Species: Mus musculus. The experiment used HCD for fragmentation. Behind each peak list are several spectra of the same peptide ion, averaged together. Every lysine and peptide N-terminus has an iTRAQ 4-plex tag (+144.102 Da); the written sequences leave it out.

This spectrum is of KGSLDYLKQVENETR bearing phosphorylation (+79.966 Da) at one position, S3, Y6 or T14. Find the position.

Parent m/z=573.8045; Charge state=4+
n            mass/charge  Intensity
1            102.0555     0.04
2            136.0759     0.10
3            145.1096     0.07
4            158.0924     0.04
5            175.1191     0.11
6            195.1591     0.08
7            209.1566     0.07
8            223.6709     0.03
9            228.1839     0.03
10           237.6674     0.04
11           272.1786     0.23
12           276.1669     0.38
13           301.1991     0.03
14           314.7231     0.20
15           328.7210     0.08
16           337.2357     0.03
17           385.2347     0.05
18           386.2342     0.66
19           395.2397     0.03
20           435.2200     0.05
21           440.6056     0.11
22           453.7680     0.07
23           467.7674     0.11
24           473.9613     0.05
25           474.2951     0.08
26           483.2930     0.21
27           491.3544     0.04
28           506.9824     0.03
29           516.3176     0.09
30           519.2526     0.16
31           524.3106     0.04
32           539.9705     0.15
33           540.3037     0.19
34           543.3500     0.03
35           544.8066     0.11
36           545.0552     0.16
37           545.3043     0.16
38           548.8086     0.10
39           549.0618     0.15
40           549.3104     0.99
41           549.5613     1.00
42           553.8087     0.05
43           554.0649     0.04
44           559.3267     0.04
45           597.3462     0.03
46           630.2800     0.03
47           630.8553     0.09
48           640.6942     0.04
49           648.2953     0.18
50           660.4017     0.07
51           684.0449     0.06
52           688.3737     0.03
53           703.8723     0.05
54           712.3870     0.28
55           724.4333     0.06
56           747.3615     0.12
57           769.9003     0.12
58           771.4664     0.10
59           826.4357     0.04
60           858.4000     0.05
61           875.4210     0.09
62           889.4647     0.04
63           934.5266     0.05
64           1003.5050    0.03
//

The modification is on S3: KGS(ph)LDYLKQVENETR. b5^2+ at 435.2200, y10^2+ at 712.3870 and y11^2+ at 769.9003: consistent with S3, not with Y6. The observation of y2 at 276.1669, y5 at 648.2953 and y10^2+ at 712.3870 is consistent with S3 and inconsistent with T14.

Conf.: 99%
What each peak is: 549.5613 is p-98^4+ isotope, 549.3104 is p-98^4+, 386.2342 is b5-98^2+, 276.1669 is y2, 712.3870 is y10^2+, 272.1786 is b3-98^2+, 648.2953 is y5, 519.2526 is y4, 747.3615 is y6, 769.9003 is y11^2+, 467.7674 is b6-98^2+, 175.1191 is y1, 771.4664 is b5-98, 136.0759 is imm. Y, 875.4210 is y7, 630.8553 is y9^2+, 328.7210 is b4-98^2+, 209.1566 is b1^2+, 145.1096 is cleaved tag, 660.4017 is b8-98^2+, 724.4333 is b9-98^2+, 858.4000 is y7-17, 934.5266 is b6-98, 435.2200 is b5^2+, 703.8723 is y10-17^2+, 237.6674 is b2^2+, 524.3106 is b7-98^2+, 889.4647 is y14-98^2+, 102.0555 is imm. E, 158.0924 is y1-17, 826.4357 is y12^2+, 543.3500 is b3-98, 630.2800 is y5-18